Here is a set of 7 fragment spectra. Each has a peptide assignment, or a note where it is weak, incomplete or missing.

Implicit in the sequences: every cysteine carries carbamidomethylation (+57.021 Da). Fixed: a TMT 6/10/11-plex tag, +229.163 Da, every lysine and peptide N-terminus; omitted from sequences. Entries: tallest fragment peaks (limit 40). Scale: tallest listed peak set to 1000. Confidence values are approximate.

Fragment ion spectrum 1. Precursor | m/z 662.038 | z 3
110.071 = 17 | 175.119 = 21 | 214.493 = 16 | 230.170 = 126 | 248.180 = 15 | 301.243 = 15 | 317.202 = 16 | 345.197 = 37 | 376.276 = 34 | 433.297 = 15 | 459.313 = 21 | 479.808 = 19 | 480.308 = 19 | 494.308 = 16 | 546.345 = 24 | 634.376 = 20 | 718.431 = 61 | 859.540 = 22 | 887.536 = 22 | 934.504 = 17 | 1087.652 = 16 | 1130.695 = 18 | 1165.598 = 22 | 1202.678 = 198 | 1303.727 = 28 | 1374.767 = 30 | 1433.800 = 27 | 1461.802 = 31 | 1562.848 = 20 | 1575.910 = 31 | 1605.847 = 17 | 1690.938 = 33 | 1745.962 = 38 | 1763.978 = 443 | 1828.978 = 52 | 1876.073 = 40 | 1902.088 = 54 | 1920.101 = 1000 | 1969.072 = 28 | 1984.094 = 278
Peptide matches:
  DQGKVTDTASM[+15.9949]K 90%
Modifications: oxidation on M11 | Calculated mass: 1983.0915 Da
Ions assigned:
tag ion 230.17
a1 317.20
b1 345.20
y1 376.28
y2-CH4SO 459.31
y3-CH4SO 546.35
y5-CH4SO 718.43
a4 859.54
b4 887.54
y7-CH4SO 934.50
b6 1087.65
b7 1202.68
b8 1303.73
b9 1374.77
a10 1433.80
b10 1461.80
y11-CH4SO 1575.91
parent 1984.09

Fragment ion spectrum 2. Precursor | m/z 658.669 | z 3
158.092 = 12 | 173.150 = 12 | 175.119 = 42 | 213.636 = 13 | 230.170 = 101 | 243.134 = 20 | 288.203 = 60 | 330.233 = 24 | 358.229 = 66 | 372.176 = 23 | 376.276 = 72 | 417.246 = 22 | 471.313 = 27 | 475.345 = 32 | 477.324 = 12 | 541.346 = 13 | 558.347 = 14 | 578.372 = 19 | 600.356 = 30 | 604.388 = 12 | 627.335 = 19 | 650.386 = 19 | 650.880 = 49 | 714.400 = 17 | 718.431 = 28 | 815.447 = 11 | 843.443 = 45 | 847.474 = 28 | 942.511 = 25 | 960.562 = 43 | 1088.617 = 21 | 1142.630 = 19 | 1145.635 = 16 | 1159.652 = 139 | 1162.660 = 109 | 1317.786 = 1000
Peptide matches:
  GTAVEGTSGMEM[+15.9949]TTK 45%
  GTAVEGTSGM[+15.9949]EMTTK 40%
The fragments leave the site open.
Ions assigned (top candidate):
tag ion 230.17
y1 376.28
y2 477.32
b4 558.35
y3 578.37

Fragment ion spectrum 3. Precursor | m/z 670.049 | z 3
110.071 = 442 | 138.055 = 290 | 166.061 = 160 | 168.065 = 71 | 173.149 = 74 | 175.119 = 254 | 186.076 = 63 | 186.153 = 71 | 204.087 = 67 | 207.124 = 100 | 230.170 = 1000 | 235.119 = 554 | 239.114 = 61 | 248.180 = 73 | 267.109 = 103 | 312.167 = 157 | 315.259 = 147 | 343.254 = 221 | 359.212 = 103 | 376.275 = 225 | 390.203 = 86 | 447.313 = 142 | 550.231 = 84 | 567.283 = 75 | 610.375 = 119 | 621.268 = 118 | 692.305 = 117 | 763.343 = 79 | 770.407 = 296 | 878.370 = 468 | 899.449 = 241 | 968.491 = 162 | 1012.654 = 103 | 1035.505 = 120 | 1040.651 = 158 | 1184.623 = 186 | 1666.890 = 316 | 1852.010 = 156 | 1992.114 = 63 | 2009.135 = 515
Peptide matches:
  LPKNEPQNATGAPGR 60%
Ions assigned:
y1 175.12
tag ion 230.17
y3-NH3 312.17
a1 315.26
b1 343.25
y10 968.49
a5 1012.65
b5 1040.65

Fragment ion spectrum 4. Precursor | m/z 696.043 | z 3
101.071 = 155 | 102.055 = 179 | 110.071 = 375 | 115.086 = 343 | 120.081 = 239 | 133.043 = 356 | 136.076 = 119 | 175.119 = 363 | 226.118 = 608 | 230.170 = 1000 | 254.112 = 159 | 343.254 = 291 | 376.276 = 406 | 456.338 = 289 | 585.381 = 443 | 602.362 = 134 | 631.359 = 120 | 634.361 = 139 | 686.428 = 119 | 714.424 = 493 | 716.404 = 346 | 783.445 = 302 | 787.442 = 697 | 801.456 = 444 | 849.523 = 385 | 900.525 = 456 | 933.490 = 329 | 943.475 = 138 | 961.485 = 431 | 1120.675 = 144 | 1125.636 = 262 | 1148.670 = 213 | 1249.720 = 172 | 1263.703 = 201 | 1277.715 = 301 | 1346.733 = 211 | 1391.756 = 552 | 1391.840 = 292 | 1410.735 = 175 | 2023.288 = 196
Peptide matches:
  LIEESCPQLANSVQIR 99%
Modifications: only the fixed ones | Calculated mass: 2085.1091 Da
Ions assigned:
immonium Q 101.07
immonium E 102.06
immonium C(cam) 133.04
y1 175.12
internal PQ 226.12
tag ion 230.17
b1 343.25
b2 456.34
b3 585.38
y5 602.36
a4 686.43
b4 714.42
y6 716.40
b5-H2O 783.45
y7 787.44
b5 801.46
y8 900.53
a6 933.49
b6-H2O 943.48
b6 961.49
y10 1125.64

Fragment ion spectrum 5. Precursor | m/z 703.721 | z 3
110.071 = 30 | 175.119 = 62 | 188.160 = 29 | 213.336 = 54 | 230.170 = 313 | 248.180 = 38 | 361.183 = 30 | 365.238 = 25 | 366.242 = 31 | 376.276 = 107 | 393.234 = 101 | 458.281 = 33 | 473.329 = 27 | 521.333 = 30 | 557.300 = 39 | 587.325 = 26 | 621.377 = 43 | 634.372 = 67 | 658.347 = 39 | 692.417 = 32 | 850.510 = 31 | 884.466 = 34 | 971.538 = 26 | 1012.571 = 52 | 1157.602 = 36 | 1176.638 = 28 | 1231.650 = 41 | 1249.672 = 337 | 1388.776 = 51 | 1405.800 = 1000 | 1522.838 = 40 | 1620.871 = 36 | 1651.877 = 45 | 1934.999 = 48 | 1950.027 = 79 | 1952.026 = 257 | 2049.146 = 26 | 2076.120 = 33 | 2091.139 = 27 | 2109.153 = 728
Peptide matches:
  DIEIVNVQDSEYVK 90%
Modifications: only the fixed ones | Calculated mass: 2108.1407 Da
Ions assigned:
tag ion 230.17
y1 376.28
b2 458.28
b3 587.33
y3-NH3 621.38
y11 1522.84
y12 1651.88
parent 2109.15

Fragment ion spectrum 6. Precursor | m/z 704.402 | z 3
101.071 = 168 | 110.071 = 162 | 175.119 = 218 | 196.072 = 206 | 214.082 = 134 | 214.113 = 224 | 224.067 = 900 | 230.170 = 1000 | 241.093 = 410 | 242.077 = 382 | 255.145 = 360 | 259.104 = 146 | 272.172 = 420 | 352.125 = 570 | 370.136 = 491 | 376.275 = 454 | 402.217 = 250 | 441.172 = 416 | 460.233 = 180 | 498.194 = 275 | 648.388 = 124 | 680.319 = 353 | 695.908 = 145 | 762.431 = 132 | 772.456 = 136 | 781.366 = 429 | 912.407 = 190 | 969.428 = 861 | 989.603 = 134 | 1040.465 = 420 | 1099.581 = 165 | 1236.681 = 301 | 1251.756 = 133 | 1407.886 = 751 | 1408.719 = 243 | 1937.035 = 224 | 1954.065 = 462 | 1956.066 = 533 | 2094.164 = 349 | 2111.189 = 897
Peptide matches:
  MNFKQELNGNTK 90%
Modifications: only the fixed ones | Calculated mass: 2110.1813 Da
Ions assigned:
immonium Q 101.07
tag ion 230.17
y1 376.28
y4 648.39
y5 762.43
b6 1236.68
parent 2111.19

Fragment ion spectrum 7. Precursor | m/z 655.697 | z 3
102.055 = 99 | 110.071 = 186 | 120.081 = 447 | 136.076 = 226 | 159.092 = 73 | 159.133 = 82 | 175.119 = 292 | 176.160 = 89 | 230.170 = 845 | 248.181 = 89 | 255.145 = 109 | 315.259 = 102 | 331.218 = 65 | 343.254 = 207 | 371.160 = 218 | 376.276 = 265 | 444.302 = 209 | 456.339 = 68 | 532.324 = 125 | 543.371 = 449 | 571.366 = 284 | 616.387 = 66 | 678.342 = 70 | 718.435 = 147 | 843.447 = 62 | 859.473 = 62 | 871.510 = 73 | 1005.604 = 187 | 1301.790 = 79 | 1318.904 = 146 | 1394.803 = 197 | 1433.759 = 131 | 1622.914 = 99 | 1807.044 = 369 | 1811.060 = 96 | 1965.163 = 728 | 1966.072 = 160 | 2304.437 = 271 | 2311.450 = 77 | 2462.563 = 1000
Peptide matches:
  SSVLENFVGRDFLPR 90%
Modifications: only the fixed ones | Calculated mass: 1964.0683 Da
Ions assigned:
immonium E 102.06
immonium F 120.08
y1 175.12
tag ion 230.17
y2-NH3 255.15
y4 532.32
b4 616.39
y7-NH3 843.45
b6 859.47
b11 1433.76

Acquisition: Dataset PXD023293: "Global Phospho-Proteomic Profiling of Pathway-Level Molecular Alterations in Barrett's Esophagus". The sample was taken from Homo sapiens. Protease for the digest: trypsin. The instrument in this experiment was Q Exactive HF-X. Fragment m/z values are singly charged equivalents where a charge could be assigned, and as recorded otherwise.